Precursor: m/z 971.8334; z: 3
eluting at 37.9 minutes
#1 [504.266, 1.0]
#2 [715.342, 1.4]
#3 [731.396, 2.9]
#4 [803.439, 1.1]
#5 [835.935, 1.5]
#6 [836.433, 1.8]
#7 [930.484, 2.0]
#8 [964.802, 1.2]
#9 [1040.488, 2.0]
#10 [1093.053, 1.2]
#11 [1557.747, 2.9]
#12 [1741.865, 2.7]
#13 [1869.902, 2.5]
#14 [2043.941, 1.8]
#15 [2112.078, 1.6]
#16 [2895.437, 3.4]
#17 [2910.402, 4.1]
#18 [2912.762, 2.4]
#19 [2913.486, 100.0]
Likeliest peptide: [Carbamidomethyl]-RKLDGETTDLQDQIAELQAQVDELK
Match confidence: 20%
Also possible: RK[Carbamidomethyl]LDGETTDLQDQIAELQAQVDELK, probability 5%
The doubt is over which residue is modified.
Neutral mass: 2912.478 Da
Fragment assignments for the leading candidate:
- 504.266: y4
- 731.396: y6
- 930.484: y8
- 715.342: b12^2
- 1557.747: b13
- 835.935: b14^2
- 1741.865: b15
- 2112.078: b18
- 2913.486: precursor
- 836.433: b14^2 13C

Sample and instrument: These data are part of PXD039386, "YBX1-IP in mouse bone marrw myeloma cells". Species of origin: Mus musculus. Sample conditions: material: bone marrow myeloma cells; treatment: immunoprecipitation with anti-YBX1 antibody; extract: YBX1 immunoprecipitate, in-gel trypsin digest. The protein sample was treated with trypsin for digestion. Acquisition details: instrument Q Exactive HF, fragmentation CID.